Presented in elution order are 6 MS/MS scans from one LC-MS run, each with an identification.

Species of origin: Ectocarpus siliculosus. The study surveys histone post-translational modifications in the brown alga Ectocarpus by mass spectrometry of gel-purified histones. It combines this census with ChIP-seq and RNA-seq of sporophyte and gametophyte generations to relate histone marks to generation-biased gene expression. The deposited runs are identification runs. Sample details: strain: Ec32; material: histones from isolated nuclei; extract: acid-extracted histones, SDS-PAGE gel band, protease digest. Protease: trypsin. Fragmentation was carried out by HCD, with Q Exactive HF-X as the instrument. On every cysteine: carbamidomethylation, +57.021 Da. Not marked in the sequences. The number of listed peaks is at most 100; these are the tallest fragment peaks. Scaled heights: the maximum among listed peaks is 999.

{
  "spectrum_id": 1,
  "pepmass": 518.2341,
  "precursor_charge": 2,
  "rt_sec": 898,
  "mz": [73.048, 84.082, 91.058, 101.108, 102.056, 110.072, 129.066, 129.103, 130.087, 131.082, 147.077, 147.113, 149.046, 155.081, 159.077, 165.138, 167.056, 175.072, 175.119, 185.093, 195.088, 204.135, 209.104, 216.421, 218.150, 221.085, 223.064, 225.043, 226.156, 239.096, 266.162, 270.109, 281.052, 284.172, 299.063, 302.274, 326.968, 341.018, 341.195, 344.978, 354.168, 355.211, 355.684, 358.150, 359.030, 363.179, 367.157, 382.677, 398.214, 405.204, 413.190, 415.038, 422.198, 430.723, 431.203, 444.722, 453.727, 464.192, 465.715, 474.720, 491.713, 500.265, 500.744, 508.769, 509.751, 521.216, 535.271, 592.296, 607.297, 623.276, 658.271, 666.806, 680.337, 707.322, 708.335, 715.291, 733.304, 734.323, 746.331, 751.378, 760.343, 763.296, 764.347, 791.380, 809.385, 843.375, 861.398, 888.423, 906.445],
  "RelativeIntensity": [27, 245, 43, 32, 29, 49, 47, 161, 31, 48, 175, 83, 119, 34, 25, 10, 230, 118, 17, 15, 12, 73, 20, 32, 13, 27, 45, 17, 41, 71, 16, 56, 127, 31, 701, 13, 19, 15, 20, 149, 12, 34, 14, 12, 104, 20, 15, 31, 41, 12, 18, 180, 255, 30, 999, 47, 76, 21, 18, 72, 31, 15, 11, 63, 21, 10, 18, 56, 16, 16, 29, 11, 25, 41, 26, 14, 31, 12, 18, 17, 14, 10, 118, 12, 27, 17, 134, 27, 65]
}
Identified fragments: y1 (147.113), y2 (204.135), y3 (341.195), y4 (398.214), y5 (535.271), y6 (592.296), y7 (707.322), y7++ (354.168), y8 (764.347), y8++ (382.677), y9 (861.398), y9++ (431.203), y10++ (474.720), b2 (175.072), y1-H2O (129.103), y1-NH3 (130.087), y8-H2O (746.331), y9-H2O++ (422.198), y10-H2O++ (465.715), a2 (147.077), int. PGD (270.109), int. PGDGH (464.192), int. PGDGHG (521.216), K-NH3 immonium (84.082), K immonium (101.108), H immonium (110.072)
Assignment: SSPGDGHGHGK
P(correct): 99%
Not ruled out: none found
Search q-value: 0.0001
Likely co-fragmented peptide: KPTTHDAHK (2+, m/z 517.77): b2 (226.156), y2 (284.172), y3 (355.211), y5 (607.297), b6 (680.337), b7 (751.378), y8 (906.445)

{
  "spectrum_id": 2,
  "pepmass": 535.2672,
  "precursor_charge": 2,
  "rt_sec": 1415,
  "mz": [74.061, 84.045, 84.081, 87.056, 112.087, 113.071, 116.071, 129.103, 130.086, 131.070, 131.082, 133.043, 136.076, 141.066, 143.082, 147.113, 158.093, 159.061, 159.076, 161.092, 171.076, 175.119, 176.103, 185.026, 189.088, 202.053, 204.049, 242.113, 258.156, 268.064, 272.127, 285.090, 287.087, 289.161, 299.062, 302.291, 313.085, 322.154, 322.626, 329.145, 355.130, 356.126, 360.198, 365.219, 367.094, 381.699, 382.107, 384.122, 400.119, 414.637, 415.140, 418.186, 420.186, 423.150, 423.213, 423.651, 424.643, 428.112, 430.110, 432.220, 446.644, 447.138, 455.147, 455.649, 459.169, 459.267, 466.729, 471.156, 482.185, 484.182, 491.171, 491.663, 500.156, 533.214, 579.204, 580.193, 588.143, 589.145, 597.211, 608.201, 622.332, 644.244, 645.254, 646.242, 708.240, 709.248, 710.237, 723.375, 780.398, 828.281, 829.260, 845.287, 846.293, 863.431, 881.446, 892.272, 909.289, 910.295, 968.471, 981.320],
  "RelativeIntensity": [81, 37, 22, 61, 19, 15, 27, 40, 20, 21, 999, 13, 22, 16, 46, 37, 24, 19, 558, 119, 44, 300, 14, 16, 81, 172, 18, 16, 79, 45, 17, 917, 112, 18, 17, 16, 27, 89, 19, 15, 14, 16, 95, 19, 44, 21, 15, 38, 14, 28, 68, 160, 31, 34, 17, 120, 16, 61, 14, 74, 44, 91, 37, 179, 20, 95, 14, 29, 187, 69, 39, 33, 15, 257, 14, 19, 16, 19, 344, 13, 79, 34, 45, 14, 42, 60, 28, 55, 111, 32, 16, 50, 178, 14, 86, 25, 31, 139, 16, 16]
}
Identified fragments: y1 (175.119), y2 (289.161), y3 (360.198), y4 (459.267), y5 (622.332), y6 (723.375), y7 (780.398), y8 (881.446), y9 (968.471), b2 (189.088), y1-NH3 (158.093), y7-H2O++ (381.699), y8-H2O (863.431), y8-H2O++ (432.220), b2-H2O (171.076), b3-H2O (272.127), b4-H2O (329.145), a1 (74.061), a2 (161.092), N immonium (87.056), R-NH3 immonium (112.087), Y immonium (136.076)
Assignment: TSTGTYVANR
P(correct): 99%
Not ruled out: none found
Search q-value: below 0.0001

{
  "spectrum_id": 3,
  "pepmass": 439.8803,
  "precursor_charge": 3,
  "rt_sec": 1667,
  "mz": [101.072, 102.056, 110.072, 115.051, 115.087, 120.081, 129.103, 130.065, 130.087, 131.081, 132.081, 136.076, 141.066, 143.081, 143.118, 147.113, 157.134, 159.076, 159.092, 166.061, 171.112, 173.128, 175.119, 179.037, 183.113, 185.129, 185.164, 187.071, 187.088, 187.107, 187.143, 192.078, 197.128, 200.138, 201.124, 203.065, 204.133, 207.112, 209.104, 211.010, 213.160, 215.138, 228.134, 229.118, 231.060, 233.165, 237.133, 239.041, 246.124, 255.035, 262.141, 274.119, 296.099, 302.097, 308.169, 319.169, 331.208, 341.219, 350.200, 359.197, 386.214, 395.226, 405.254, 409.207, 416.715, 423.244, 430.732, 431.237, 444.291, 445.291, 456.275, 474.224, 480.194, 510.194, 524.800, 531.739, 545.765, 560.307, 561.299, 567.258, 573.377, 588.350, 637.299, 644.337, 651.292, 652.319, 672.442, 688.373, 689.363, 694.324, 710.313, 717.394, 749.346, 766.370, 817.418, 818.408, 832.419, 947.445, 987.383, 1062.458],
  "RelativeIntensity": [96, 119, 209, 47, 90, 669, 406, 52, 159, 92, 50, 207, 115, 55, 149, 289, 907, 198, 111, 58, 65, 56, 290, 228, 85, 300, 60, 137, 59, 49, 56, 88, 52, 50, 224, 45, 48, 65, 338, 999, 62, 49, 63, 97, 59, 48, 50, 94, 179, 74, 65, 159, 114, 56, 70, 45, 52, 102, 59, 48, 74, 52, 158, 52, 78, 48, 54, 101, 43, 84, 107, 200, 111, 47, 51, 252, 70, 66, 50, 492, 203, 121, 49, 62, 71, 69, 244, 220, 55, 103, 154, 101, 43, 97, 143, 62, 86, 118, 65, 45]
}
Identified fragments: y1 (147.113), y2 (262.141), y5 (588.350), y6 (717.394), y6++ (359.197), y7 (832.419), y7++ (416.715), y8 (947.445), y8++ (474.224), y9++ (531.739), y10++ (567.258), b2 (185.129), y1-H2O (129.103), y1-NH3 (130.087), a2 (157.134), int. ADD (302.097), E immonium (102.056)
Assignment: ALADDDEGRLDK
P(correct): 99%
Not ruled out: none found
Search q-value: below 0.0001

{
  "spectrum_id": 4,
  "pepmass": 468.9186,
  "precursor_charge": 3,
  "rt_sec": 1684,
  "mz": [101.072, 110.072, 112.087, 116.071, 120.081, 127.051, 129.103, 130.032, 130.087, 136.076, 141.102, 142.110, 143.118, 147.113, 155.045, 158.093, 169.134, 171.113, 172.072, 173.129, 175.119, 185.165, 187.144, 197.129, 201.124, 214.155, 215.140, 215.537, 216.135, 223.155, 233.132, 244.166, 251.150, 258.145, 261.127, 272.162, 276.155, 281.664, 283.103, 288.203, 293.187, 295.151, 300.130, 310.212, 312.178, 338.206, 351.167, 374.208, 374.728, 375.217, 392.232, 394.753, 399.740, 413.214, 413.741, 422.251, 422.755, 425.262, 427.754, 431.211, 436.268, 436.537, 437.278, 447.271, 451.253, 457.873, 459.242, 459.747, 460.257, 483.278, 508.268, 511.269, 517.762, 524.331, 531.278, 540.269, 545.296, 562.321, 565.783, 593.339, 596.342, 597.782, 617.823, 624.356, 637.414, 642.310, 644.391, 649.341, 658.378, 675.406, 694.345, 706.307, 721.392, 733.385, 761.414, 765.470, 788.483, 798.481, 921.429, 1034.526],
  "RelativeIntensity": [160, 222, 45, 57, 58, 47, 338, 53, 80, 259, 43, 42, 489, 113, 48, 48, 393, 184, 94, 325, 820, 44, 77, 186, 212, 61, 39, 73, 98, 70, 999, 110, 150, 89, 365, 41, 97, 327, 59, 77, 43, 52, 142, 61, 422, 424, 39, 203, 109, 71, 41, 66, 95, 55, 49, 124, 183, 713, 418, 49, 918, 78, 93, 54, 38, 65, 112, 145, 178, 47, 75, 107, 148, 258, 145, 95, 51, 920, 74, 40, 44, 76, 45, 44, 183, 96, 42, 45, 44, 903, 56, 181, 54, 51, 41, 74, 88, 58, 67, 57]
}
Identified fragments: y1 (147.113), y2 (276.155), y6 (706.307), y8 (921.429), y9 (1034.526), y9++ (517.762), y11++ (617.823), b2 (171.113), b3 (272.162), y1-H2O (129.103), y1-NH3 (130.087), y2-H2O (258.145), y6-CH4SO (642.310), a2 (143.118), a3 (244.166)
Assignment: AVTVISKPM(+15.99)ADEK
P(correct): 90%
Not ruled out: none found
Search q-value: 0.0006

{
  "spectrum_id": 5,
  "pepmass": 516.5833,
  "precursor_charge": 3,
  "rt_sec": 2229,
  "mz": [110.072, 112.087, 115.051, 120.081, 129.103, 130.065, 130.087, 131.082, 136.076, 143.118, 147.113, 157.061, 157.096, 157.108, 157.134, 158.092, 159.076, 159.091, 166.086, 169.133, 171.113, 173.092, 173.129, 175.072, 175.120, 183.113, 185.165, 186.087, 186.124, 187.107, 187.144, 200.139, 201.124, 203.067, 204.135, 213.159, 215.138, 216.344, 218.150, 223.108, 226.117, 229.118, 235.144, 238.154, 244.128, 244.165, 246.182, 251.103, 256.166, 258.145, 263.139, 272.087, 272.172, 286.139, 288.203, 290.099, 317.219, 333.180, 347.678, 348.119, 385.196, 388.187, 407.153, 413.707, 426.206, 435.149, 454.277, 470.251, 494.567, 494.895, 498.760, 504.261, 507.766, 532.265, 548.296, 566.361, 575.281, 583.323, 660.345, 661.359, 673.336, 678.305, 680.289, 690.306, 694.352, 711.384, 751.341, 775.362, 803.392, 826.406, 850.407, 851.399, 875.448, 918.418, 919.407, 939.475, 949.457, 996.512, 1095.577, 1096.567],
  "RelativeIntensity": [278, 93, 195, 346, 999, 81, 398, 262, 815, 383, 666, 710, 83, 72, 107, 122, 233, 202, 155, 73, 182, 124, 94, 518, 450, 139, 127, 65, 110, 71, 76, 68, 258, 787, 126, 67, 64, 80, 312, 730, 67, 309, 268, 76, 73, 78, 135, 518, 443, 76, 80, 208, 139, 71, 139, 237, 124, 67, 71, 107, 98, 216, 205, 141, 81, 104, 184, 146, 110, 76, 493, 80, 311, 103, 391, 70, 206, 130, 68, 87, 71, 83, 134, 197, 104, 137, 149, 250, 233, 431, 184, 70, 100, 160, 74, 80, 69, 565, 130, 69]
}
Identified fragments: y1 (147.113), y2 (246.182), y3 (317.219), y4 (454.277), y5 (583.323), y6 (711.384), y7 (826.406), y7++ (413.707), y8++ (470.251), y9 (996.512), y9++ (498.760), y10 (1095.577), y10++ (548.296), y12++ (673.336), b2 (203.067), b3 (290.099), y1-H2O (129.103), y1-NH3 (130.087), y6-NH3 (694.352), y6-NH3++ (347.678), b3-H2O (272.087), b4-H2O (435.149), a2 (175.072), int. GLD (286.139), H immonium (110.072), Y immonium (136.076)
Assignment: SDSYVGLDQEHAVK
P(correct): 99%
Not ruled out: none found
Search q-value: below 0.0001

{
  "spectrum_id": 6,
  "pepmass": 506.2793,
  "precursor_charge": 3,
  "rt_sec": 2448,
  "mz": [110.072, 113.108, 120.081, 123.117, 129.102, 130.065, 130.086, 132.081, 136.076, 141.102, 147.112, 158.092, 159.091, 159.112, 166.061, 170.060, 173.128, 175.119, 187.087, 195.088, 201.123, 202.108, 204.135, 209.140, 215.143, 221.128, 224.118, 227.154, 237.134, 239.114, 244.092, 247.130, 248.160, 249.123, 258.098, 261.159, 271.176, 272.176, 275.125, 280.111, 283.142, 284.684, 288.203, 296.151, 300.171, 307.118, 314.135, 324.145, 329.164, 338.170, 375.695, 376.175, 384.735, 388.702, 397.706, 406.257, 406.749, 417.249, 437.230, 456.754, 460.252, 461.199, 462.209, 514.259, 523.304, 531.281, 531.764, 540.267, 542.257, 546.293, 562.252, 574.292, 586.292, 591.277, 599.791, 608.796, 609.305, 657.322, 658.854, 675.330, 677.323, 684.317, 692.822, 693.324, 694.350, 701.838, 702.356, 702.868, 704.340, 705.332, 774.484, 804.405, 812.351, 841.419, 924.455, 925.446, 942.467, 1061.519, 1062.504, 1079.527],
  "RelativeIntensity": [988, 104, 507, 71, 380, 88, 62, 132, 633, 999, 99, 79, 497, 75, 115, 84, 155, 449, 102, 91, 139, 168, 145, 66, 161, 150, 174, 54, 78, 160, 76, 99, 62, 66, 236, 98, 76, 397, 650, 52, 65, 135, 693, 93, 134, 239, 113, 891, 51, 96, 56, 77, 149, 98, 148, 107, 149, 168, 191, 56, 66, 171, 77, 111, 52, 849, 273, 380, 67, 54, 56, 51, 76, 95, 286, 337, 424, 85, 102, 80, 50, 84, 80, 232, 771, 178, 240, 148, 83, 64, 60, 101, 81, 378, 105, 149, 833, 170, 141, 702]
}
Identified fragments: y1 (147.112), y2 (204.135), y7 (804.405), y9++ (523.304), y12++ (658.854), b2 (201.123), y1-H2O (129.102), y1-NH3 (130.086), a2 (173.128)
Assignment: LSVGDLKDEDLKGK
P(correct): 90%
Not ruled out: none found
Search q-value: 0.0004